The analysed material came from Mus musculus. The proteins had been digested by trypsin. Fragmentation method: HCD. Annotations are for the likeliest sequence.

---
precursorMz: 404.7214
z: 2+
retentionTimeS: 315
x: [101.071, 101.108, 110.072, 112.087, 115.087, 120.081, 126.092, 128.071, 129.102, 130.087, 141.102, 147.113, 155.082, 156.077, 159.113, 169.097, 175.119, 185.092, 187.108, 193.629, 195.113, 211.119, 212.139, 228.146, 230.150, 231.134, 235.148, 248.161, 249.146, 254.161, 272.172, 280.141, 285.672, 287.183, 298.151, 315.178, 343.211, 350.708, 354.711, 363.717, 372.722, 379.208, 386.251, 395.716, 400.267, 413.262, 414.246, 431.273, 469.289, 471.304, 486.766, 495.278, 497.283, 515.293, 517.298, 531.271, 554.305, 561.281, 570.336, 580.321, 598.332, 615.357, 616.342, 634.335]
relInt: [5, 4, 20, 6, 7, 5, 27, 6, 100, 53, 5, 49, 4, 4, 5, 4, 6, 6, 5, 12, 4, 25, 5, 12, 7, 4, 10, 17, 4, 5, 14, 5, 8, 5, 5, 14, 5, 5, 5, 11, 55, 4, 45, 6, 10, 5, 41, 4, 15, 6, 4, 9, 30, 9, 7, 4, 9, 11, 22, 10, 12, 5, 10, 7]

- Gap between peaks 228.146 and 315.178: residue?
  Taking the difference yields 87.032, in agreement with serine (S), residue mass 87.032.

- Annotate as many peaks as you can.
  m/z 147.113: y1
m/z 248.161: y2
m/z 228.146: b2
m/z 315.178: b3
m/z 414.246: b4
m/z 561.281: b5
m/z 129.102: y1-H2O
m/z 130.087: y1-NH3
m/z 230.150: y2-H2O
m/z 231.134: y2-NH3
m/z 517.298: y5-CH4SO
m/z 211.119: b2-NH3
m/z 298.151: b3-NH3
m/z 497.283: b5-CH4SO
m/z 598.332: b6-CH4SO
m/z 287.183: a3
m/z 386.251: a4
m/z 372.722: parent-CH4SO^2+
m/z 395.716: parent-H2O^2+
m/z 343.211: internal-RSV
m/z 101.108: imm(K)
m/z 112.087: imm(R-NH3)

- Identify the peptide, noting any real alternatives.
  ARSVM(ox)TK
P(correct): 0.99

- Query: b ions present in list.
  b2, b3, b4 and b5.

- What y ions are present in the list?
  y1 and y2.

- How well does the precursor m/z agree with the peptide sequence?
  The calculated m/z comes out at 404.7209, for an error of +1.2 ppm.

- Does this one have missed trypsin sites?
  The missed-cleavage count is 1, with no cut after R2.